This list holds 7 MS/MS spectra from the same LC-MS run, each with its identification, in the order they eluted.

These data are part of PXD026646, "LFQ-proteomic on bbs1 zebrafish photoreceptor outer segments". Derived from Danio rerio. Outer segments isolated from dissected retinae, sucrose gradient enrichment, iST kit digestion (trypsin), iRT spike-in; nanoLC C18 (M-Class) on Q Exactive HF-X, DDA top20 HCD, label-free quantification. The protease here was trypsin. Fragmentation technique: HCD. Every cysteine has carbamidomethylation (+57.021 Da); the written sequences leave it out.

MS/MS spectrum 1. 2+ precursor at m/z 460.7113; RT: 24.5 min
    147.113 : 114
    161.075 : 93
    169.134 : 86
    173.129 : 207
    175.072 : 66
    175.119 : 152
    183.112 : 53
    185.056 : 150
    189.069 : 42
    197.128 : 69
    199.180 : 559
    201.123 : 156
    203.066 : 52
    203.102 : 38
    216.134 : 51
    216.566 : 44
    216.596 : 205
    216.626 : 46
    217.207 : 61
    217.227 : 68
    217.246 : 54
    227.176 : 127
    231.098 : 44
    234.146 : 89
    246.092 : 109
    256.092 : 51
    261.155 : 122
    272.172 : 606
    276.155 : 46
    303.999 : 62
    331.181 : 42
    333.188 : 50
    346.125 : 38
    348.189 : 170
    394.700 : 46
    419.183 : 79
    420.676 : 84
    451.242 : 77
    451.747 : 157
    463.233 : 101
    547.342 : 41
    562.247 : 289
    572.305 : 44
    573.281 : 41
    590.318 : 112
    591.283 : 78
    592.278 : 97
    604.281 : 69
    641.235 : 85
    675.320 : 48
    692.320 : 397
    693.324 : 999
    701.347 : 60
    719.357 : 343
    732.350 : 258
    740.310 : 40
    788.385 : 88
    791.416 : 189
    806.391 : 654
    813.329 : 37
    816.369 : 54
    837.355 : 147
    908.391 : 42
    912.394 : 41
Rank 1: GMGLGGGDEK (high)
Explained peaks: 147.11 (y1) | 276.16 (y2) | 562.25 (y6) | 732.35 (y8) | 189.07 (b2) | 246.09 (b3) | 161.08 (a2)

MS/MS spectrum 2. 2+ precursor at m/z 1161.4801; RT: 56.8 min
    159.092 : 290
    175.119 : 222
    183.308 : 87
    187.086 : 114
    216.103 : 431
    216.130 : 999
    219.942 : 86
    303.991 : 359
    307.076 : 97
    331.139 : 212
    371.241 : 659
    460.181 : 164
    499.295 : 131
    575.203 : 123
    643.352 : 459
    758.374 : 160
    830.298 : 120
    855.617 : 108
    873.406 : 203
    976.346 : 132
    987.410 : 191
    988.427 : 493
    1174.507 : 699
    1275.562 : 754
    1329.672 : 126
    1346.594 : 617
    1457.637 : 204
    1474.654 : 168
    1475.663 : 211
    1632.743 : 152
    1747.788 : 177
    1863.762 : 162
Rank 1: SGWEDDGTQATWDDDGSQPVR (very high)
Explained peaks: 175.12 (y1) | 371.24 (y3) | 499.30 (y4) | 643.35 (y6) | 758.37 (y7) | 873.41 (y8) | 988.43 (y9) | 1174.51 (y10) | 1275.56 (y11) | 1346.59 (y12) | 1474.65 (y13) | 1632.74 (y15) | 331.14 (b3) | 460.18 (b4) | 575.20 (b5) | 976.35 (b9) | 1457.64 (y13-NH3) | 987.41 (y18-H2O²⁺) | 830.30 (b8-H2O) | 159.09 (immonium W) | 1475.66 (y13 isotope)

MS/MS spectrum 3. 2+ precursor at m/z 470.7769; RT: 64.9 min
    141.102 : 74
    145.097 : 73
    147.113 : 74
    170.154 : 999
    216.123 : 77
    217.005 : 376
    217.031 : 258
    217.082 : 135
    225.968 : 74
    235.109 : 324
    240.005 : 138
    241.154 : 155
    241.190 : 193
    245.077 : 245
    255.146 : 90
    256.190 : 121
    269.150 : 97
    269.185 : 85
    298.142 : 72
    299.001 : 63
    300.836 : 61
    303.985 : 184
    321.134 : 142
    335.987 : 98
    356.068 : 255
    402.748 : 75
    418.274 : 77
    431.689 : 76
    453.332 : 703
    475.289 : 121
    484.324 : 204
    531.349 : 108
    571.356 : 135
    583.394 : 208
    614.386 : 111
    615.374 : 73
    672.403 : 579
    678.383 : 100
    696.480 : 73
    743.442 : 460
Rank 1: DELVLPVR (high)
Explained peaks: 484.32 (y4) | 583.39 (y5) | 696.48 (y6) | 245.08 (b2) | 217.08 (a2)

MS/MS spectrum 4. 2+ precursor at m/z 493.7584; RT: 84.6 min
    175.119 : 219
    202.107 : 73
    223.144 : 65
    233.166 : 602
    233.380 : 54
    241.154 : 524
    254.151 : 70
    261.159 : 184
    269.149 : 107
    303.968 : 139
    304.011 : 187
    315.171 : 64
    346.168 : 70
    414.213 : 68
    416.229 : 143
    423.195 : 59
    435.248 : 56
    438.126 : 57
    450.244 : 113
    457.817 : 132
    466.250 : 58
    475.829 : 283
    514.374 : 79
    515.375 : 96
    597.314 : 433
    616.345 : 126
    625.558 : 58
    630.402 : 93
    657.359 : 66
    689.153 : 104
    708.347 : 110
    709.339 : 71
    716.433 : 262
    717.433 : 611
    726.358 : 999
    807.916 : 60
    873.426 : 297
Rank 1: LFEFFQR (very high)
Explained peaks: 175.12 (y1) | 450.24 (y3) | 597.31 (y4) | 726.36 (y5) | 873.43 (y6) | 261.16 (b2) | 708.35 (y5-H2O) | 233.17 (a2)

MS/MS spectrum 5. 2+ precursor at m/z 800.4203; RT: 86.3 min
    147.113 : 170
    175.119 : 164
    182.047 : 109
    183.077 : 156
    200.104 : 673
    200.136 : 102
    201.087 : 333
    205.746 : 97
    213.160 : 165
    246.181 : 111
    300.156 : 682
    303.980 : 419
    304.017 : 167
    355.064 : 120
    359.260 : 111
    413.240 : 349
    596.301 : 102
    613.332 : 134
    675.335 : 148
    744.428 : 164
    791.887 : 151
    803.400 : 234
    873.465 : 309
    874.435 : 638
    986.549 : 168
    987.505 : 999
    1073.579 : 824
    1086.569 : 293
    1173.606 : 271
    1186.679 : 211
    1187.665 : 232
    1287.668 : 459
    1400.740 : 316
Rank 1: AQLNSVIAQLEEER (very high)
Explained peaks: 175.12 (y1) | 675.34 (y5) | 803.40 (y6) | 874.44 (y7) | 987.51 (y8) | 1086.57 (y9) | 1173.61 (y10) | 1287.67 (y11) | 1400.74 (y12) | 200.10 (b2) | 613.33 (b6) | 183.08 (b2-NH3) | 596.30 (b6-NH3) | 213.16 (int VI)

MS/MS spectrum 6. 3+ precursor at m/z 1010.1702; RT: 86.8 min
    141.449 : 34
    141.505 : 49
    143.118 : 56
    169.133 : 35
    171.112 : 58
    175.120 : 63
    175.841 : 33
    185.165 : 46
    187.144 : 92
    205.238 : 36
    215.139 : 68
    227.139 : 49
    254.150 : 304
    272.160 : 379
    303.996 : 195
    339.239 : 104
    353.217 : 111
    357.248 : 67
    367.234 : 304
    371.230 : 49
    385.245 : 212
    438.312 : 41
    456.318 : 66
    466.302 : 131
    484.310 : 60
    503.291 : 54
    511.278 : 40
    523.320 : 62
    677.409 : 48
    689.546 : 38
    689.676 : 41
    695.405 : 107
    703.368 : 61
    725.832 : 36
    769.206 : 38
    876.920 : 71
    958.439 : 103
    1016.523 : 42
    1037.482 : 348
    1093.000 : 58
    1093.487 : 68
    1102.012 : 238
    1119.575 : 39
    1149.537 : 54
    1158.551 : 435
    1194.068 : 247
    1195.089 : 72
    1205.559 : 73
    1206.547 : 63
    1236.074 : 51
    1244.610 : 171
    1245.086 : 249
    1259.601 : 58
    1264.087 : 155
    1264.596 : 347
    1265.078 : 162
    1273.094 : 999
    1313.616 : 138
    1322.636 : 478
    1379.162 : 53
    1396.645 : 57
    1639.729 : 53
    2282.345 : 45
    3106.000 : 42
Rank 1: GLTIVGTALEGTYLENHDQGQQAEQSLR (very high)
Explained peaks: 175.12 (y1) | 503.29 (y4) | 703.37 (y6) | 1016.52 (y9) | 1259.60 (y11) | 1396.65 (y12) | 1639.73 (y14) | 876.92 (y15²⁺) | 958.44 (y16²⁺) | 1037.48 (y18²⁺) | 1102.01 (y19²⁺) | 1158.55 (y20²⁺) | 1194.07 (y21²⁺) | 1244.61 (y22²⁺) | 1273.09 (y23²⁺) | 1322.64 (y24²⁺) | 1379.16 (y25²⁺) | 171.11 (b2) | 272.16 (b3) | 385.25 (b4) | 484.31 (b5) | 1093.00 (y19-H2O²⁺) | 1093.49 (y19-NH3²⁺) | 1149.54 (y20-H2O²⁺) | 1236.07 (y22-NH3²⁺) | 1264.09 (y23-H2O²⁺) | 1264.60 (y23-NH3²⁺) | 1313.62 (y24-H2O²⁺) | 254.15 (b3-H2O) | 367.23 (b4-H2O) | 466.30 (b5-H2O) | 523.32 (b6-H2O) | 695.41 (b8-H2O) | 143.12 (a2) | 357.25 (a4) | 456.32 (a5) | 187.14 (int LT-CO) | 215.14 (int LT) | 371.23 (int TIVG)

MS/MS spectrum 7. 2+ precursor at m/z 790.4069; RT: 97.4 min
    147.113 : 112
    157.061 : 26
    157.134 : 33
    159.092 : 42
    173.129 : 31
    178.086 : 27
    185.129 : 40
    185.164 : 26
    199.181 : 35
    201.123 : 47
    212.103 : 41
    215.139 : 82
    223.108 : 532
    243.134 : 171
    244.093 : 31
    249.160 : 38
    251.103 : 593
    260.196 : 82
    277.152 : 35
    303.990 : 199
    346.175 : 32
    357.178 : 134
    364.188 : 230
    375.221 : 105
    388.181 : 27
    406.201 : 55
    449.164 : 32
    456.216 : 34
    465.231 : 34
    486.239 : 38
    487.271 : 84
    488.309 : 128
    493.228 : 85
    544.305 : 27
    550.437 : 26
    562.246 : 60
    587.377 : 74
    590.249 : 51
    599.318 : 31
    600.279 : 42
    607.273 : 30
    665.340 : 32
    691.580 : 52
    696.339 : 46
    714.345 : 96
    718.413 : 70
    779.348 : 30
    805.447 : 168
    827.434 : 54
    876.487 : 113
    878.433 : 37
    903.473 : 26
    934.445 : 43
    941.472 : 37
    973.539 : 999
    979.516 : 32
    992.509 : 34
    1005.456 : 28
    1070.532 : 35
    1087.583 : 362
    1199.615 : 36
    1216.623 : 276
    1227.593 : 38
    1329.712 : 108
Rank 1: SYLENPASMVLDLK (very high)
Explained peaks: 147.11 (y1) | 260.20 (y2) | 375.22 (y3) | 488.31 (y4) | 587.38 (y5) | 718.41 (y6) | 805.45 (y7) | 876.49 (y8) | 973.54 (y9) | 487.27 (y9²⁺) | 1087.58 (y10) | 1216.62 (y11) | 1329.71 (y12) | 251.10 (b2) | 364.19 (b3) | 493.23 (b4) | 607.27 (b5) | 346.18 (b3-H2O) | 590.25 (b5-NH3) | 223.11 (a2) | 465.23 (a4) | 212.10 (int NP) | 215.14 (int LE-CO) | 243.13 (int LE) | 244.09 (int EN) | 249.16 (int YL-CO) | 277.15 (int YL) | 357.18 (int LEN) | 406.20 (int YLE) | 486.24 (int PASMV) | 599.32 (int PASMVL)